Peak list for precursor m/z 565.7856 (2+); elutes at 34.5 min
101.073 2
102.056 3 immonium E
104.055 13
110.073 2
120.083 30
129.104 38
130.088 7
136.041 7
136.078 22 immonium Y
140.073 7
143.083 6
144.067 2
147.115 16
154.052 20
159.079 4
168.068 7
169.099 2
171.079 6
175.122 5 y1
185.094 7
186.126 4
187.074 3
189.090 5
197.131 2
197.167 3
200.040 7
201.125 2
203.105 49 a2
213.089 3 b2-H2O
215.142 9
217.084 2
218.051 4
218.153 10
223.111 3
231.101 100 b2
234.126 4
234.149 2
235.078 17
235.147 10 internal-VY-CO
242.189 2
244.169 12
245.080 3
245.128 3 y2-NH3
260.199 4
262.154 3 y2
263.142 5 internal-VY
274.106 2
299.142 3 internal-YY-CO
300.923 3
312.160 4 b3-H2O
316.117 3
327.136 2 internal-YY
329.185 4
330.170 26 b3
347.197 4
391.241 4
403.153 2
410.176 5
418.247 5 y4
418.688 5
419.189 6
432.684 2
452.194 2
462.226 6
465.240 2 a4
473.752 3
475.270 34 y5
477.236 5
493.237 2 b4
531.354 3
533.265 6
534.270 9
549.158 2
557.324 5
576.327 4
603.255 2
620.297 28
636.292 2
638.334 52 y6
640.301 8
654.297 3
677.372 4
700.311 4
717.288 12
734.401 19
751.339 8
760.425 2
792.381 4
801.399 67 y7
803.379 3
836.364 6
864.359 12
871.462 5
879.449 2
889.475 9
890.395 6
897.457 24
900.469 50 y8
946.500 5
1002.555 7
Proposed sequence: TEVYYGGVSR (99%)
Mods: none
Chemical formula: C50H75N13O17
Mass error: +14.4 ppm
Cleavages seen: 7 of 9
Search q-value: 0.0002
Source protein: PepSY domain-containing protein (RAK27_15650, A0AAW9JTB5)
Location: 77-86
Order not shown by the fragments: T1-E2, G7-V8

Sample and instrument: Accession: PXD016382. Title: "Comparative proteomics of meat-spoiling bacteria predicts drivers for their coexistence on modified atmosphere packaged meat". Sample details: material: bacterial cells; medium: meat simulation medium; time: exponential growth phase. The proteins underwent trypsin digestion. The mass spectrometer used was Q Exactive HF-X, with HCD as the fragmentation method.